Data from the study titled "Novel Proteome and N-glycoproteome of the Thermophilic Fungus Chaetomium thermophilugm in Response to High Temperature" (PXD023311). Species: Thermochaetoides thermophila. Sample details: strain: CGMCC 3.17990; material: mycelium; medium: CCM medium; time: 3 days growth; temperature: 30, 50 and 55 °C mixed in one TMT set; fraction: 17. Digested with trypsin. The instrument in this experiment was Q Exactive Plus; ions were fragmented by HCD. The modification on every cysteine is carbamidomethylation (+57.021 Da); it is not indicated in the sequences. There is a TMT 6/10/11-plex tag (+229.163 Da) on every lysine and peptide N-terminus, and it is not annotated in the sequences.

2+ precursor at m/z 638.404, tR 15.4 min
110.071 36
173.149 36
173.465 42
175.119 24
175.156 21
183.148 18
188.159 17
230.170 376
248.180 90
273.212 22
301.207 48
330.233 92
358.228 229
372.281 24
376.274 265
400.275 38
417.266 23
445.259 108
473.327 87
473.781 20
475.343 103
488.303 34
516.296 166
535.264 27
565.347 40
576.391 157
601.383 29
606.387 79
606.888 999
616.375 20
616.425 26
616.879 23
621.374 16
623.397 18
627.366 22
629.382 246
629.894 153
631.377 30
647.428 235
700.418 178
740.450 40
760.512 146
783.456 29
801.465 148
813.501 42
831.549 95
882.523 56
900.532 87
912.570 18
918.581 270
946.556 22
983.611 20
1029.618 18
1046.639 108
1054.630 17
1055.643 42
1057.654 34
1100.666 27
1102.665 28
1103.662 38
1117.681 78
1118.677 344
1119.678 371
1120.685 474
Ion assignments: y1 +K (376.274), y2 +V (475.343), y3 +T (576.391), y4 +A (647.428), y5 +L (760.512), y6 +A (831.549), y7 +S (918.581), b1 +Q (358.228), b2 +S (445.259), b3 +A (516.296), b4 +L (629.382), b5 +A (700.418), b6 +T (801.465), b7 +V (900.532), b6-H2O (783.456), b7-H2O (882.523), a1 (330.233), a2 (417.266), a3 (488.303), a4 (601.383), prec-NH3^2 (629.894), intact tag (230.170)
Sequence: QSALATVK
How sure: 99%
Molecular formula: C51[13C]8H104N12[15N]2O16 | Calculated monoisotopic mass: 1274.7964 Da | Cleavages seen: 7 of 7 | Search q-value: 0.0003 | From protein: Uncharacterized protein (CTHT_0011900, G0S106) | Organism: Chaetomium thermophilum | Neutral mass: 1274.793 Da | Residues the ladder does not order: none